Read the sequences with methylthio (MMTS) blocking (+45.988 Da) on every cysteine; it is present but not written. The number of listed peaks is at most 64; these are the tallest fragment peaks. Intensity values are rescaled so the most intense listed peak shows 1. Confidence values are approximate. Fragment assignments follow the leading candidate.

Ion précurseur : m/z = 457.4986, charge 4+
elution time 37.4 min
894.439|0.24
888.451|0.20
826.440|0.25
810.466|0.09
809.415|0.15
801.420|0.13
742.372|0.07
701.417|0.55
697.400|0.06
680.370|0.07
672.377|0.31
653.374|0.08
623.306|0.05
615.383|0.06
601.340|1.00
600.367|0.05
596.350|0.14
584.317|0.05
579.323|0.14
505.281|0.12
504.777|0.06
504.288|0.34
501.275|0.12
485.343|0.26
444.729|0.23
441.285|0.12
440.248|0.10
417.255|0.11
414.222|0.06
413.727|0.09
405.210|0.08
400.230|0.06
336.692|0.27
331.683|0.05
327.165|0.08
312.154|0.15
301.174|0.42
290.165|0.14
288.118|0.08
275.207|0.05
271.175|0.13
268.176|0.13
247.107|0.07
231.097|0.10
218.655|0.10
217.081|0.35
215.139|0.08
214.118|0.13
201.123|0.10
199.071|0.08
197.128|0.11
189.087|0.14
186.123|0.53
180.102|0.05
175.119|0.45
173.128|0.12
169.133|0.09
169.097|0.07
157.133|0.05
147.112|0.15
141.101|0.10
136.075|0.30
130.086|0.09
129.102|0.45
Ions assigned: 141.10 -> AP-CO internal; 169.10 -> AP internal; 169.13 -> PV-CO internal; 173.13 -> IS-CO internal; 175.12 -> y1; 189.09 -> DT-CO internal; 197.13 -> PV internal; 199.07 -> DT-H2O internal; 201.12 -> IS internal; 217.08 -> DT internal; 231.10 -> TE internal; 268.18 -> b2-NH3; 288.12 -> SEA internal; 290.17 -> b5-NH3²⁺; 301.17 -> y5²⁺; 312.15 -> PVD internal; 336.69 -> y6²⁺; 400.23 -> y3-NH3; 405.21 -> b7-NH3²⁺; 413.73 -> b7²⁺; 417.26 -> y3; 444.73 -> y8²⁺; 501.28 -> y9²⁺; 504.29 -> y4; 504.78 -> b9-H2O²⁺; 579.32 -> b5-NH3; 584.32 -> y5-NH3; 596.35 -> b5; 601.34 -> y5; 672.38 -> y6; 680.37 -> b6-NH3; 697.40 -> b6; 801.42 -> y7; 809.42 -> b7-NH3; 826.44 -> b7; 888.45 -> y8
Assignment: KRPVDTEISEAPSNKR (0.99)
Mods: none
Theoretical neutral mass: 1825.9646 Da
Precursor error: +0.4 ppm
Intensity explained: 61%
From protein: Ubiquitin-activating enzyme E1-like (UBA2, P52488)
Organism: Saccharomyces cerevisiae
Measured neutral mass: 1825.965 Da
Stretches of unproven order: K1-D5, N14-K15

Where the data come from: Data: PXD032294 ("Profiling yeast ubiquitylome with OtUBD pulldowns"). Sample source (organism): Saccharomyces cerevisiae. Recorded for this sample: material: whole cell lysate, affinity pulldown eluate; medium: YPD; time: mid-exponential phase. The digest was prepared with trypsin. Spectra were acquired on Q Exactive.